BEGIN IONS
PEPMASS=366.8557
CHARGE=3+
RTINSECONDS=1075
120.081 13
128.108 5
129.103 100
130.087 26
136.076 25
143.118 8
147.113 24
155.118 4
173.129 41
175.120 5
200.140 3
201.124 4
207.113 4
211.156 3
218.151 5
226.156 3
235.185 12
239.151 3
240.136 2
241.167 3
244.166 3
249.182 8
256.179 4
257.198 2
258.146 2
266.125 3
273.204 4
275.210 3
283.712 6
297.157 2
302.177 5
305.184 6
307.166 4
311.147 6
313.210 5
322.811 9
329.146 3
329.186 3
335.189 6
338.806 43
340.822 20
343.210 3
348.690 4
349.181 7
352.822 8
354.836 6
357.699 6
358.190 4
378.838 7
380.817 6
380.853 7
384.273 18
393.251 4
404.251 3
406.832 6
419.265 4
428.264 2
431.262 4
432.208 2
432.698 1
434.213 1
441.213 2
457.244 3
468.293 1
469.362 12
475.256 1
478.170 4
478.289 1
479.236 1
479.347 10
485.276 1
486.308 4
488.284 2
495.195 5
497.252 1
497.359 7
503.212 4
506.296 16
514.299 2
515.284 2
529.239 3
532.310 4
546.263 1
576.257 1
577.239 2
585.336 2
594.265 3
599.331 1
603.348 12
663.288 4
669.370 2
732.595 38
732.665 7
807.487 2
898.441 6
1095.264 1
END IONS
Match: SLDNHQVSAK 99%
Molecular formula: C45H75N15O17; Theoretical neutral mass: 1097.5465 Da; Precursor error: -1.1 ppm; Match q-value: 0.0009; Protein: Pre-mRNA-processing factor 17 (CDC40, O60508); Protein positions: 142-151; Protein's organism: Homo sapiens
Peak annotations: 129.103 (y1-H2O); 173.129 (a2); 130.087 (y1-NH3); 147.113 (y1); 305.184 (y3); 898.441 (y8); 335.189 (y6²⁺); 218.151 (y2); 201.124 (b2); 532.310 (y5); 200.140 (y2-H2O); 404.251 (y4); 258.146 (y5-NH3²⁺); 515.284 (y5-NH3); 441.213 (b8²⁺); 669.370 (y6); 514.299 (y5-H2O); 432.208 (b8-H2O²⁺); 432.698 (b8-NH3²⁺)

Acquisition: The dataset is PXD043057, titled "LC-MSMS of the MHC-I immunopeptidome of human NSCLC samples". Source organism: Homo sapiens. These are peptides measured without any protease digest. These spectra were measured on orbitrap.